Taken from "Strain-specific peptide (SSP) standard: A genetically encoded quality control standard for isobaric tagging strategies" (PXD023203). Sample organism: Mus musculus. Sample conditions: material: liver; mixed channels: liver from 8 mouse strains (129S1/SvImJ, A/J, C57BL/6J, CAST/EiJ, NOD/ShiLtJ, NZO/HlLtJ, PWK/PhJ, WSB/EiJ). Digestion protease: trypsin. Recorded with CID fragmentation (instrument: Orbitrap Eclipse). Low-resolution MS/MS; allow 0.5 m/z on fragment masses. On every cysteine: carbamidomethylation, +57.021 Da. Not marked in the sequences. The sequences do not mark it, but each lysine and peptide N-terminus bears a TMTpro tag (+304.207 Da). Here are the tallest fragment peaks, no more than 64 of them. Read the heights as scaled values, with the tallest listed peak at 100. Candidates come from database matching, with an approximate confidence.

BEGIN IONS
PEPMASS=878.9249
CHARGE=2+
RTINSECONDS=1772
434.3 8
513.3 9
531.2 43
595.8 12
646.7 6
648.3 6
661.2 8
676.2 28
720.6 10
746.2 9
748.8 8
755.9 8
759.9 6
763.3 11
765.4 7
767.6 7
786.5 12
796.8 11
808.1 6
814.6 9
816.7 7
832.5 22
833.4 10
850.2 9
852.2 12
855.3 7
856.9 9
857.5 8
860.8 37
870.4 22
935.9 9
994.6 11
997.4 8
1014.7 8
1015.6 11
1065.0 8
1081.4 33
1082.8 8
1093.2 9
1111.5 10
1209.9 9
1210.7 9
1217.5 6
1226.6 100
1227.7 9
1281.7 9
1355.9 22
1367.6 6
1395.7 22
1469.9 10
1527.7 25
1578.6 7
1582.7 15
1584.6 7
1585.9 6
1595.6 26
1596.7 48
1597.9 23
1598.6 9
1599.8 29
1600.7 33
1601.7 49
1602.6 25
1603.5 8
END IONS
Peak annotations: b9 = 1226.6, y4 = 531.2, y9 = 1081.4, b4 = 676.2, y12 = 1395.7, b12 = 1582.7, b5 = 763.3, y8 = 994.6, b8 = 1111.5, y4-H2O = 513.3, b9 iso1 = 1227.7, y10 = 1210.7, b5-NH3 = 746.2, y11 = 1281.7, b6 = 850.2, b7 = 997.4, a4 = 648.3
Putative peptide: GNAESSFNDENLR (confidence 0.99)
Chemical formula: C66[13C]7H114N20[15N]2O28; Precursor error: +0.2 ppm; Backbone bonds with an ion: 10 of 12; Protein match: Cytochrome P450 2D10 (Cyp2d10, P24456); Position in protein: 287-299; Observed mass: 1755.835 Da